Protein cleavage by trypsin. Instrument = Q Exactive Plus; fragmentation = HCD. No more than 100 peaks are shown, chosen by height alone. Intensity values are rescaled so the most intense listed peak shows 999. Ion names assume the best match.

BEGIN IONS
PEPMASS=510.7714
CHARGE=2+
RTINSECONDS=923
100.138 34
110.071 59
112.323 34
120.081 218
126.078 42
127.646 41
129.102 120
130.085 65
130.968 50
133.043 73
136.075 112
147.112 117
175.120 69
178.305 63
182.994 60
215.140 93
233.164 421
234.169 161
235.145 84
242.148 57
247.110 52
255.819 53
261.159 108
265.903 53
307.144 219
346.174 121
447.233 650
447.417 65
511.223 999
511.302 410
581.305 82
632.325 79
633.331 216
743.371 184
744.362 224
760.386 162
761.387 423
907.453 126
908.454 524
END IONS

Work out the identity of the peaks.
120.081 imm F | 129.102 y1-H2O | 130.085 y1-NH3 | 147.112 y1 | 233.164 a2 | 234.169 a2+i | 261.159 b2 | 447.233 b3 | 632.325 b5 | 760.386 b6 | 907.453 y7

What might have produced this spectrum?
  IFWANQNK, 90%

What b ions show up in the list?
b2, b3, b5 and b6.